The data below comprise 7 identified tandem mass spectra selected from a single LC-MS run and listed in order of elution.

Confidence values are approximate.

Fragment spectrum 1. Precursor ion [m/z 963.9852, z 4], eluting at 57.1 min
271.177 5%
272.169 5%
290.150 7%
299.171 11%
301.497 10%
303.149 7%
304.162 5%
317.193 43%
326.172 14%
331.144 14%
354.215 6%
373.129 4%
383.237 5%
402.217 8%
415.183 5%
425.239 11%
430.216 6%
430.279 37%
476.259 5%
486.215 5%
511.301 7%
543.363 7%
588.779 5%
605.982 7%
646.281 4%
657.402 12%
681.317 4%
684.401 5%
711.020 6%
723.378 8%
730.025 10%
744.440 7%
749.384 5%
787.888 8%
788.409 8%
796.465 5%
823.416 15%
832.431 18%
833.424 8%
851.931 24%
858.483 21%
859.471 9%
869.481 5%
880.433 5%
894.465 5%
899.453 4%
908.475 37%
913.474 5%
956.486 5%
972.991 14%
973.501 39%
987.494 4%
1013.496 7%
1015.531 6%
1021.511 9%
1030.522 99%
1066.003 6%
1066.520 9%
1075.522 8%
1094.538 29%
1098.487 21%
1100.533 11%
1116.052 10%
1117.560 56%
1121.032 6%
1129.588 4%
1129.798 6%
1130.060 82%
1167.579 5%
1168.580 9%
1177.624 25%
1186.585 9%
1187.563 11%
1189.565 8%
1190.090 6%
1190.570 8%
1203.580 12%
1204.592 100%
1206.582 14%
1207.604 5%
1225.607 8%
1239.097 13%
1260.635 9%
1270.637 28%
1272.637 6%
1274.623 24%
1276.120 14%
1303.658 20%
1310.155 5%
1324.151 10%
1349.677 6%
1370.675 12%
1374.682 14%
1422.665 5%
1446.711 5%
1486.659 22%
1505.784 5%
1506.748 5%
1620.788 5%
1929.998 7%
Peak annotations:
- y3, 317.193
- y4, 430.279
- y5, 543.363
- y6, 657.402
- y7, 744.440
- y8, 858.483
- y9, 973.501
- y10, 1030.522
- y11, 1117.560
- y12, 1204.592
- y13, 1303.658
- y14, 1374.682
- b8, 832.431
- b10, 1075.522
- b11^2, 588.779
- b13^2, 723.378
- b14^2, 787.888
- b15^2, 823.416
- b16^2, 851.931
- b17^2, 908.475
- b17^3, 605.982
- b18^2, 972.991
- b20^2, 1066.003
- b20^3, 711.020
- b21^2, 1094.538
- b21^3, 730.025
- b22^2, 1130.060
- b23^2, 1203.580
- b24^2, 1239.097
- b25^2, 1274.623
- b26^2, 1324.151
- y9-17, 956.486
- y10-17, 1013.496
- y11-17, 1100.533
- y12-18, 1186.585
- y12-17, 1187.563
- y22-17^2, 1066.520
- b12-17, 1272.637
- b17-18^2, 899.453
- b19-18^2, 1021.511
- b22-18^2, 1121.032
- internal AFA, 290.150
- internal GIED, 415.183
Candidates:
#1 RVTGVGFDQDTLREAGIEDAGAFAAVSSGDNSNIIAAR with an M+2 precursor	almost certain, 99%
Intensity explained: 65%
Protein match: Trk system potassium uptake protein TrkA (OGH68_28050, A0ABY6ID54)

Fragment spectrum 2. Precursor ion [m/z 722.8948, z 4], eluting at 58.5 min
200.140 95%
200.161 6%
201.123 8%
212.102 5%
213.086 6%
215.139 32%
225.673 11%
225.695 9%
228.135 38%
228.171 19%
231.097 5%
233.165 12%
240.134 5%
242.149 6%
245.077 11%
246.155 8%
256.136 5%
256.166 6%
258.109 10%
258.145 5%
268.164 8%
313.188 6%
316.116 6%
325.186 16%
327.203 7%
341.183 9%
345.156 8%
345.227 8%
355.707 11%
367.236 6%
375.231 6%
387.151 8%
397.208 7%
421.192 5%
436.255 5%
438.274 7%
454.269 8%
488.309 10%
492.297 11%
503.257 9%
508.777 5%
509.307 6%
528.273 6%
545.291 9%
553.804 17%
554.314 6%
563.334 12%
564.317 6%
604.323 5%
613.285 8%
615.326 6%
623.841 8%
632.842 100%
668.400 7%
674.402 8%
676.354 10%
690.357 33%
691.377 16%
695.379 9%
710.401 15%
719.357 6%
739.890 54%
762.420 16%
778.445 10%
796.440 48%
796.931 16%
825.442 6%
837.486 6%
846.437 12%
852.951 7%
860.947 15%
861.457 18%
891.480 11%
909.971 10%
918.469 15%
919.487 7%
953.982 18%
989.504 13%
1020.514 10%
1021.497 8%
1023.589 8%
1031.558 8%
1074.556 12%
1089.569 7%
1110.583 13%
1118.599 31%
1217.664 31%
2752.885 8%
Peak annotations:
- y5, 710.401
- y5^2, 355.707
- y6, 825.442
- y9^2, 553.804
- y10^2, 604.323
- y11^2, 632.842
- y12^2, 690.357
- y13^2, 739.890
- y14^2, 796.440
- y15^2, 860.947
- y16^2, 918.469
- y17^2, 953.982
- y18^2, 989.504
- y20^2, 1074.556
- y26^3, 891.480
- b2, 215.139
- b7, 668.400
- y9-17, 1089.569
- y9-17^2, 545.291
- y11-18^2, 623.841
- b4-18, 367.236
- b5-18, 454.269
- b9-18, 778.445
- internal VAG, 228.135
- internal LGS-18, 240.134
- internal AGI, 242.149
- internal IAA, 256.166
- internal AAD, 258.109
- internal LGS, 258.145
- internal PVA, 268.164
- internal AGIA, 313.188
- internal ADE, 316.116
- internal PVAG, 325.186
- internal GSPV, 341.183
- internal AADE, 387.151
- internal PAID, 397.208
- internal PVAGI, 438.274
- internal PVAGIA, 509.307
Candidates:
#1 TILGSPVAGIAADEIVDGTPAIDEIHRR with an M+2 precursor	almost certain, 99%
Intensity explained: 51%

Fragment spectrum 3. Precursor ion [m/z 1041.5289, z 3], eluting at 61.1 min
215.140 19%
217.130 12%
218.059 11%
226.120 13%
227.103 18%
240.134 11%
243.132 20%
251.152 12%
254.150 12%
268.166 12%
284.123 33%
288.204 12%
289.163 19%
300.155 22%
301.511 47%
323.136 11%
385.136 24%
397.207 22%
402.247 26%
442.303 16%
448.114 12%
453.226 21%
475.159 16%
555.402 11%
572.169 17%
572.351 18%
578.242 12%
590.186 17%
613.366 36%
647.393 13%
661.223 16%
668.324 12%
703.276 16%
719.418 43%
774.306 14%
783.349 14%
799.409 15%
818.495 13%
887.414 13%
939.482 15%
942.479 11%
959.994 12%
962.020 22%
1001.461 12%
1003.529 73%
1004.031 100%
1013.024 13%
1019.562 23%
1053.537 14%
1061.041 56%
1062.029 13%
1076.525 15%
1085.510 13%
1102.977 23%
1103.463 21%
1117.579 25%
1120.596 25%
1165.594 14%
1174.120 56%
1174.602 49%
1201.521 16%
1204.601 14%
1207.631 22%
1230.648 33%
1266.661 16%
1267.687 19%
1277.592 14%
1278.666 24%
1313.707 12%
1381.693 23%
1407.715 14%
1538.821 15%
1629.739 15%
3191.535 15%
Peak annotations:
- y3, 289.163
- y4, 402.247
- y6, 572.351
- y7, 719.418
- y8, 818.495
- y10, 1019.562
- y11, 1120.596
- y12, 1207.631
- y13, 1278.666
- y14, 1407.715
- y19^2, 959.994
- y20^2, 1003.529
- y21^2, 1061.041
- y22^2, 1117.579
- y23^2, 1174.120
- y24^2, 1230.648
- b5, 475.159
- b6, 590.186
- b7, 661.223
- b8, 774.306
- y23-17^2, 1165.594
- b6-18, 572.169
- internal DAI, 300.155
- internal GC[+57.0215]DD, 448.114
- y20^2 iso1, 1004.031
Candidates:
#1 AAGC[+57.0215]DDAILLN[+0.9840]SRGQVAEASTSNVFAVIGGR with an M+2 precursor	highly likely, 90%
Intensity explained: 46%

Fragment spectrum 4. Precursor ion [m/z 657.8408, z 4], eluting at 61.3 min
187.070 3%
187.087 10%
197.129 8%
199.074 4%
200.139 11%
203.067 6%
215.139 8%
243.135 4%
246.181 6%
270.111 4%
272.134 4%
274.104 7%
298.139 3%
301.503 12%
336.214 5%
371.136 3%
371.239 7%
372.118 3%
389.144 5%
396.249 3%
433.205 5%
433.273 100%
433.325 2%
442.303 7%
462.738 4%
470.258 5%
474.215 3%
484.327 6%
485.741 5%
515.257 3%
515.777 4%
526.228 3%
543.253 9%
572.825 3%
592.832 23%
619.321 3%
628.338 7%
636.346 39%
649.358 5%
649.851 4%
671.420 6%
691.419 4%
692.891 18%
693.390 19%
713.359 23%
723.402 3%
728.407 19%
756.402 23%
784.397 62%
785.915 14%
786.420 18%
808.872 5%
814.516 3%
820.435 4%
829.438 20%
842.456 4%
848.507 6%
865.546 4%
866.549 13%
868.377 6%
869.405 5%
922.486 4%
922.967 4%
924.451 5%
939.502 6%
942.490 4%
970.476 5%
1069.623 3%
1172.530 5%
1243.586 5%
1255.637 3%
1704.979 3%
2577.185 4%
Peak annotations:
- y3, 371.239
- y4, 484.327
- y8, 865.546
- y8^2, 433.273
- y11^2, 592.832
- y12^2, 636.346
- y13^2, 692.891
- y14^2, 728.407
- y15^2, 785.915
- y16^2, 829.438
- y17^2, 922.486
- b2, 272.134
- b5, 543.253
- b7, 713.359
- b8, 784.397
- b9, 970.476
- b9^2, 485.741
- b11, 1172.530
- y7-17^2, 396.249
- y8-17, 848.507
- y16-18^2, 820.435
- b5-17, 526.228
- a5, 515.257
- a8, 756.402
- internal DA, 187.070
- internal PV, 197.129
- internal SD, 203.067
- internal DGP, 270.111
- internal SDA, 274.104
- internal WSD-18, 371.136
- internal WSD, 389.144
- y13^2 iso1, 693.390
- y15^2 iso1, 786.420
- y8 iso1, 866.549
Candidates:
#1 DREAALGAWSDALSGFDGPARLPVR with an M+1 precursor	almost certain, 99%
Intensity explained: 72%

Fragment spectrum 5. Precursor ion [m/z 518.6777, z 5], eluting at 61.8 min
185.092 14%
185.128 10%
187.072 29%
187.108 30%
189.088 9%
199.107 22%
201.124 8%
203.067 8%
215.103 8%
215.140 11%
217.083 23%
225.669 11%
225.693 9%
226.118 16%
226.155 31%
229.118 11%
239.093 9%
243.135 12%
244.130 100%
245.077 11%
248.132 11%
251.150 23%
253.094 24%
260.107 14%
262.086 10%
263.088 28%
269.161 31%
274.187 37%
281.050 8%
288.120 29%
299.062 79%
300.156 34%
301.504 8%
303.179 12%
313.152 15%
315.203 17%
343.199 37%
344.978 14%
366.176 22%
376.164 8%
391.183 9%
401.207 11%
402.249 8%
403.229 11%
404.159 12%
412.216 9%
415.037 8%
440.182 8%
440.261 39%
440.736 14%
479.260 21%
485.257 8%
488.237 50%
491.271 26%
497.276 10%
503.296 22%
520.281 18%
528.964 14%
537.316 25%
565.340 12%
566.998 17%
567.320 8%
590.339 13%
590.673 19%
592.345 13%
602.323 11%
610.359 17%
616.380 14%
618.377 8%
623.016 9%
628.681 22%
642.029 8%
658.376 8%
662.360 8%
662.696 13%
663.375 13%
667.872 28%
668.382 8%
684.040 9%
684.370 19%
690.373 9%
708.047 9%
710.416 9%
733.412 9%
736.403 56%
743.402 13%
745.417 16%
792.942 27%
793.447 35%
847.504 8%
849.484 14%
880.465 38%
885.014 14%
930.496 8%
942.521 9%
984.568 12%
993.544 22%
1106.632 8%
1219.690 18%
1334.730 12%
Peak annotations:
- y2, 263.088
- y3, 391.183
- y4, 488.237
- y6, 743.402
- y7, 880.465
- y7^2, 440.736
- y8, 993.544
- y8^2, 497.276
- y9, 1106.632
- y10^2, 610.359
- y11, 1334.730
- y11^2, 667.872
- y12^2, 736.403
- y12^3, 491.271
- y13^2, 792.942
- y13^3, 528.964
- y14^2, 849.484
- y15^2, 885.014
- y15^3, 590.339
- y16^2, 942.521
- y16^3, 628.681
- y17^3, 662.360
- b3, 244.130
- b4, 343.199
- y2-18, 245.077
- b3-18, 226.118
- a4, 315.203
- internal TDA, 288.120
- internal DAL, 300.156
- internal LHD, 366.176
- internal LLHD, 479.260
- y15^3 iso1, 590.673
- y17^3 iso1, 662.696
- y13^2 iso1, 793.447
Candidates:
#1 SGVVC[+57.0215]TTDALLHDLLLHRVPKDE with an M+1 precursor	almost certain, 99%
Intensity explained: 45%

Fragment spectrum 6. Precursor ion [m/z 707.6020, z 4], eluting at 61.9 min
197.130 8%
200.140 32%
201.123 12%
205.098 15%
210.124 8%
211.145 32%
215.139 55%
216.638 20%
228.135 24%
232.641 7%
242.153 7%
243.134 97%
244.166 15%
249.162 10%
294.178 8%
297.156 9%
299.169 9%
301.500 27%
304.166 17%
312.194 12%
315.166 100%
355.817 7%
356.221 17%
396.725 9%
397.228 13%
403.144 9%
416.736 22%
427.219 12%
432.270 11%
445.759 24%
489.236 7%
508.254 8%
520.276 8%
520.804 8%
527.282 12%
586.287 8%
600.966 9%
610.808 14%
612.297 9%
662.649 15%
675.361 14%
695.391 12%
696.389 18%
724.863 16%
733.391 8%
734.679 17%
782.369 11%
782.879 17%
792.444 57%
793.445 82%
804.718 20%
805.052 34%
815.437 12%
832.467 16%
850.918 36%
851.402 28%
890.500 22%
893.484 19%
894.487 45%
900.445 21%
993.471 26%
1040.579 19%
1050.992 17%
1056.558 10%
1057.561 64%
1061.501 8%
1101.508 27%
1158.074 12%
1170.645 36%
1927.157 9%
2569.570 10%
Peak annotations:
- y3, 432.270
- y3^2, 216.638
- y7, 832.467
- y7^2, 416.736
- y11^2, 610.808
- y13^2, 724.863
- y14^2, 782.369
- y15^2, 850.918
- y16^2, 900.445
- y18^2, 993.471
- y18^3, 662.649
- y19^2, 1050.992
- y20^2, 1101.508
- y20^3, 734.679
- y22^3, 804.718
- b3, 315.166
- y7-17, 815.437
- b3-18, 297.156
- internal PLT, 312.194
- internal TDGE, 403.144
- internal PLTD, 427.219
- y22^3 iso1, 805.052
Candidates:
#1 SVQVPLTDGEVHDLDAMADAITDRTR with an M+2 precursor	highly likely, 90%
Intensity explained: 32%
Protein match: Aromatic amino acid aminotransferase (hisC, A0ABY6I8B5)

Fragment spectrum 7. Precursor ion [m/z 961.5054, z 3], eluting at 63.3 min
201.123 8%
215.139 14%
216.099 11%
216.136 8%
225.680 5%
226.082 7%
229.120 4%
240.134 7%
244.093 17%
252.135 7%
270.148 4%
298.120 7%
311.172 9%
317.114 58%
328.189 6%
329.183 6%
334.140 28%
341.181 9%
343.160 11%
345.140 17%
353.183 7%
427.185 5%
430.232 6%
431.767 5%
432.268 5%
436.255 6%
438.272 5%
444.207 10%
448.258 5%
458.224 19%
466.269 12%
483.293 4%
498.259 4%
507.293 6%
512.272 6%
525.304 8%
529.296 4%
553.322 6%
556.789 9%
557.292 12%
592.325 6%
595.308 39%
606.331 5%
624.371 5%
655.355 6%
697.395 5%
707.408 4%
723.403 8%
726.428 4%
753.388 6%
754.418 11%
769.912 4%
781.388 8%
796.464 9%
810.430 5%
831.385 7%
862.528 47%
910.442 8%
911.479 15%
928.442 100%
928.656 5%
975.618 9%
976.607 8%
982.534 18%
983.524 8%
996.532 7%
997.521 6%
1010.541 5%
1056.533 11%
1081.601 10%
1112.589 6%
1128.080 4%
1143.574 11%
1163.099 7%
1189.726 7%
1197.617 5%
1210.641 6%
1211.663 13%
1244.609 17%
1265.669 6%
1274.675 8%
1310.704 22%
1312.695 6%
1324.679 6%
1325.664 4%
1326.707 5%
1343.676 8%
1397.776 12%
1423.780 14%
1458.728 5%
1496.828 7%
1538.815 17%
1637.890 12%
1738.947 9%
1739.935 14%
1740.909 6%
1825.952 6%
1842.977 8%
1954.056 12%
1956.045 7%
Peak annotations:
- y2, 334.140
- y7, 831.385
- y8, 928.442
- y9, 1056.533
- y10, 1143.574
- y11, 1244.609
- y12, 1343.676
- y13, 1458.728
- y21^2, 1163.099
- b2, 215.139
- b3, 329.183
- b4, 458.224
- b5, 557.292
- b10, 1112.589
- b10^2, 556.789
- b11^2, 606.331
- b12, 1310.704
- b13, 1423.780
- b14, 1538.815
- b14^2, 769.912
- b15, 1637.890
- b16, 1738.947
- b17, 1825.952
- b18, 1954.056
- b24^2, 1274.675
- y8-18, 910.442
- y12-18, 1325.664
- b3-18, 311.172
- b15-18^2, 810.430
- b24-18^2, 1265.669
- a4, 430.232
- a5, 529.296
- internal PPG, 252.135
- internal VLD, 328.189
- internal NEV, 343.160
- internal TNE, 345.140
- internal PPGT, 353.183
- internal TNEV, 444.207
- internal PGTIE, 498.259
- internal PPGTIE, 595.308
Candidates:
#1 ITNEVADVNRVVLDVTSKPPGTIEWE with an M+1 precursor	almost certain, 99%
Intensity explained: 49%
Protein match: GMP synthase [glutamine-hydrolyzing] (guaA, A0ABY6IA81)

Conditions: Taxon: Streptomyces peucetius subsp. caesius. Proteins were digested with trypsin. Instrument: Q Exactive HF (fragmentation by HCD).